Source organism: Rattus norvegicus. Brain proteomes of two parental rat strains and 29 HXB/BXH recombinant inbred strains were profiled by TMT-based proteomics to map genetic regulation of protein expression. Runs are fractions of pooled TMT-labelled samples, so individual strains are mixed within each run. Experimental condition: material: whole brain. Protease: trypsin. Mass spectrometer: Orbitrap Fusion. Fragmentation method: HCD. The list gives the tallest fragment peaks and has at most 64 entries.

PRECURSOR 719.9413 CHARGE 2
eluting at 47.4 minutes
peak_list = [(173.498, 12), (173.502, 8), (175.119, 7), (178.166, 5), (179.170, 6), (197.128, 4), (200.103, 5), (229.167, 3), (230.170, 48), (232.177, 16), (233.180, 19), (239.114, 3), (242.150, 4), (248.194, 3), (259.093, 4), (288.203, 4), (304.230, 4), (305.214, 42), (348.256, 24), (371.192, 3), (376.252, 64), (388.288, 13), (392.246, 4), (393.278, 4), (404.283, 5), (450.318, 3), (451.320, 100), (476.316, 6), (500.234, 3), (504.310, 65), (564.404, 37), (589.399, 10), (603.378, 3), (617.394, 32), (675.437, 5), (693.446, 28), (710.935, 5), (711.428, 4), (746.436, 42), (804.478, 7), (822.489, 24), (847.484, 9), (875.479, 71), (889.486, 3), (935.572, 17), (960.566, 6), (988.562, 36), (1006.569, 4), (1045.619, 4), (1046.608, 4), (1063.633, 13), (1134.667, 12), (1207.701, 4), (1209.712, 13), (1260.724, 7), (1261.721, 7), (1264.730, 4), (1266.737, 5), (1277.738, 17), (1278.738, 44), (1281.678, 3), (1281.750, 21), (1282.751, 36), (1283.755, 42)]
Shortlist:
#1 [TMTpro]-AQLEEIK[TMTpro] (0.80)
#2 [TMTpro]-AQIEELK[TMTpro] (0.15)
Mass alone cannot separate the I and L versions.
Observed mass: 1437.868 Da
Ion assignments for the leading candidate:
  242.15 internal QL
  259.09 internal EE
  305.21 tag ion
  348.26 a1
  371.19 internal QLE
  376.25 b1
  451.32 y1
  476.32 a2
  500.23 internal QLEE
  504.31 b2
  564.40 y2
  589.40 a3
  617.39 b3
  675.44 y3-H2O
  693.45 y3
  710.94 precursor-H2O^2
  711.43 precursor-NH3^2
  746.44 b4
  804.48 y4-H2O
  822.49 y4
  847.48 a5
  875.48 b5
  935.57 y5
  960.57 a6
  988.56 b6
  1045.62 y6-H2O
  1046.61 y6-NH3
  1063.63 y6